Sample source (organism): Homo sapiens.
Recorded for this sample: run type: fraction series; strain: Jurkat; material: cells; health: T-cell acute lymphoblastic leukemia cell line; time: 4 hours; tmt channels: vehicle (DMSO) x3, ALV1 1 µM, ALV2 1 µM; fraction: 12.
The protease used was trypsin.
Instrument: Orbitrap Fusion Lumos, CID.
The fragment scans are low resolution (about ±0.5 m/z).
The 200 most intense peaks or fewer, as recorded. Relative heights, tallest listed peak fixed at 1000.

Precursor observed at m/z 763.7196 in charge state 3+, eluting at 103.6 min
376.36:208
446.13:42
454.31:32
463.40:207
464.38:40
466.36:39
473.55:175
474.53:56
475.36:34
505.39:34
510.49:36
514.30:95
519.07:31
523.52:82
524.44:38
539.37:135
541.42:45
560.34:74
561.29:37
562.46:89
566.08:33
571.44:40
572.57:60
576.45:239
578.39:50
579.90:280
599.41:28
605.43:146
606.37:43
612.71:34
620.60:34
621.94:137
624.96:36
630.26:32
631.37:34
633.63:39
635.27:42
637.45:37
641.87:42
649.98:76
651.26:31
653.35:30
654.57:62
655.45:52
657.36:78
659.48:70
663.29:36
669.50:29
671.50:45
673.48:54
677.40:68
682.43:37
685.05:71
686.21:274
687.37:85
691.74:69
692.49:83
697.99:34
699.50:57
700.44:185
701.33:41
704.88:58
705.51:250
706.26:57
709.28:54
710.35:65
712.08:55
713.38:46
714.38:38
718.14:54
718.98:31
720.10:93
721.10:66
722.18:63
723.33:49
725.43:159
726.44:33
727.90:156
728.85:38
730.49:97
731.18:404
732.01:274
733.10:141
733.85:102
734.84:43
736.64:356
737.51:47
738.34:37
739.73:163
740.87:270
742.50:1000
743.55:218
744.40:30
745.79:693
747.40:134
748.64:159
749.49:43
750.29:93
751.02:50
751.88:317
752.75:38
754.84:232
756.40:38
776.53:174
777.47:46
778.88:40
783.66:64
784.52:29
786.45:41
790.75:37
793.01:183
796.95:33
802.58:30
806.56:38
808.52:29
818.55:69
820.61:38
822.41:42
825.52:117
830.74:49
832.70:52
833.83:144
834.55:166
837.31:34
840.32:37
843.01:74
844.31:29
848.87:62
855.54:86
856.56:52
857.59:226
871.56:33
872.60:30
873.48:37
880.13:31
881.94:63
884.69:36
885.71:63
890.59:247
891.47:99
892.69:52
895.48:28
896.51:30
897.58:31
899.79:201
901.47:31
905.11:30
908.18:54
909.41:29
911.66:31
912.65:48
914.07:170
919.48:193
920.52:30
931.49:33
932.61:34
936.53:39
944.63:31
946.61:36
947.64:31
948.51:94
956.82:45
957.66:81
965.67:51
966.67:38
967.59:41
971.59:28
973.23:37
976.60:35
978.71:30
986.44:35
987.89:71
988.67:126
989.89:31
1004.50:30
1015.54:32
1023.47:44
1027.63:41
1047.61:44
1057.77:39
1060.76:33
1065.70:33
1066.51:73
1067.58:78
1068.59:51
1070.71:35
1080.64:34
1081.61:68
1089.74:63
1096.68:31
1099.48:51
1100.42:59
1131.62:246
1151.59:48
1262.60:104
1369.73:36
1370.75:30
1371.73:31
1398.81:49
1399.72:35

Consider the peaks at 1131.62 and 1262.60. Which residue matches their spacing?
gap=130.98; residue=methionine (M); residue mass=131.04

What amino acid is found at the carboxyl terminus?
Lysine, symbol K.

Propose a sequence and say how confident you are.
[+229.1629]-IM[+15.9949]DQWPDMHNAEISK[+229.1629] (prob. 99%)

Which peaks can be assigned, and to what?
579.90 → y_8²⁺
686.21 → y_10²⁺
705.51 → y_4
890.59 → y_6
1131.62 → b_7
576.45 → y_3
857.59 → b_12²⁺
376.36 → y_1
463.40 → y_2
919.48 → b_5
700.44 → b_9²⁺
793.01 → b_11²⁺
776.53 → y_5
914.07 → b_13²⁺
748.64 → b_10-H2O²⁺
605.43 → b_3
1262.60 → b_8
891.47 → y_6 isotope
948.51 → b_14-H2O²⁺
957.66 → b_14²⁺
777.47 → y_5 isotope
606.37 → b_3 isotope
1027.63 → y_7
464.38 → y_2 isotope
920.52 → b_5 isotope

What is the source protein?
Transcription factor SOX-12 (SOX12, O15370), residues 58 to 72.

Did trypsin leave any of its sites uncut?
None present.

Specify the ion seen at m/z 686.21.
At m/z 686.21 the ion is y_10²⁺, which denotes the last 10 residues (PDMHNAEISK), charge 2+.